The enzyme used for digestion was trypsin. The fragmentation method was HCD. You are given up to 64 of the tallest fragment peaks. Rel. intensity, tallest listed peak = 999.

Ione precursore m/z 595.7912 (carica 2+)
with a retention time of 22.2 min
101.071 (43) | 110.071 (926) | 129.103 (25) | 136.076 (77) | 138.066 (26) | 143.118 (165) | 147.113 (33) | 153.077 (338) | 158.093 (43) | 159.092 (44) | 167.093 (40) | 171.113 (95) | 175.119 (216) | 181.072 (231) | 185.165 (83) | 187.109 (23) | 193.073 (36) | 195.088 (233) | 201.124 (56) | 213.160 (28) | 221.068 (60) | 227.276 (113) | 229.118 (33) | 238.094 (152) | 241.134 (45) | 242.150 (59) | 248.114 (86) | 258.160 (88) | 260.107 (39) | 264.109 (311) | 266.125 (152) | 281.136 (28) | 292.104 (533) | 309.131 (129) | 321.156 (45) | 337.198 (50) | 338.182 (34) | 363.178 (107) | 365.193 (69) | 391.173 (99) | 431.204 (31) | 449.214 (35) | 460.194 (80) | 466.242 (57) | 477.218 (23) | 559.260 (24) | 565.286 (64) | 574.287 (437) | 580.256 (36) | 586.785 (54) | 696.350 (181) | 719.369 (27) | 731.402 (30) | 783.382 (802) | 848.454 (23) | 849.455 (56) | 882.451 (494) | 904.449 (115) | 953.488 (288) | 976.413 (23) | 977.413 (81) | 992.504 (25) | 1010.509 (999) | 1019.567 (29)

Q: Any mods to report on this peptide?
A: Yes, the peptide carries carbamylation on the N-terminus.

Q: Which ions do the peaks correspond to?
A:
y_9 1010.509
imm. H 110.071
y_6 783.382
y_7 882.451
a_1 153.077
y_8 953.488
b_1 181.072
y_1 175.119
y_5 696.350
internal AV-CO 143.118
b_2 238.094
b_3 309.131
b_7^2 363.178
internal AV 171.113
imm. Y 136.076
y_3 466.242
precursor-H2O^2 586.785
y_2-NH3 321.156
imm. Q 101.071
y_1-NH3 158.093
internal MQ 260.107
y_4-NH3 580.256
y_3-NH3 449.214
y_2 338.182
a_3 281.136
y_9-H2O 992.504
b_5-H2O 477.218
internal VS 187.109

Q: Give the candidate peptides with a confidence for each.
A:
#1 [+43.0058]-HGAVSVMQYR, probable

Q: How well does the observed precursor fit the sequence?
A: Theoretical m/z 595.7904; mass error +1.4 ppm.

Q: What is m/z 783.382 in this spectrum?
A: m/z 783.382 = y_6; the last 6 residues (SVMQYR), charge 1+.

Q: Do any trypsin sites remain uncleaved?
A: No missed sites.

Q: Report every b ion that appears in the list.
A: b1, b2, b3 and b7.